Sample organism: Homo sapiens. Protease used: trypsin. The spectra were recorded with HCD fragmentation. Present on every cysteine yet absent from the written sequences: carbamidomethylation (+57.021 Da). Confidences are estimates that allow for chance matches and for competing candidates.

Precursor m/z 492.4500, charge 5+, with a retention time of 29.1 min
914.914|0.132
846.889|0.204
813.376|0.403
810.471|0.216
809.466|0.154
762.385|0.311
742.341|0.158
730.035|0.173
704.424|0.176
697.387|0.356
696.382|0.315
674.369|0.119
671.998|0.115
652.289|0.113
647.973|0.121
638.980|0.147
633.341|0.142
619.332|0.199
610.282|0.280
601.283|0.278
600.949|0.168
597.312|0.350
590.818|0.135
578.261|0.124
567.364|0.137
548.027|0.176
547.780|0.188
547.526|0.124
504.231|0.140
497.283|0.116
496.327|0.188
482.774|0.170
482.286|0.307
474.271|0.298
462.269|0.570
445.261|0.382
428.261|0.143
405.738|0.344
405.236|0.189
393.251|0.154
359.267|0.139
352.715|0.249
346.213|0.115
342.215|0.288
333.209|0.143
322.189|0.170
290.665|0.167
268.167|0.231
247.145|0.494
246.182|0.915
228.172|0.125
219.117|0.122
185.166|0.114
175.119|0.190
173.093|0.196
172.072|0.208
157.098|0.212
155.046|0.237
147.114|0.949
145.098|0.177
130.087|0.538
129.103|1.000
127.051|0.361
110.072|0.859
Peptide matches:
1. VGNPLDRDTDHGPQNHHAHLVK selected as M+1 [good]
Calculated mass: 2456.2058 Da | Matched intensity: 36% | Bonds covered: 9 of 21 | Measured neutral mass: 2457.214 Da (M+1 peak) | Stretches of unproven order: V1-G2, N3-H11, P13-H16
Labelled peaks:
H immonium	110.072
a2	129.103
y1-NH3	130.087
y1	147.114
b2	157.098
y2-H2O	228.172
y2	246.182
AHL internal	322.189
y6^2	352.715
y3	359.267
y4	496.327
y5	567.364
y10^2	590.818
y11^2	619.332
y6	704.424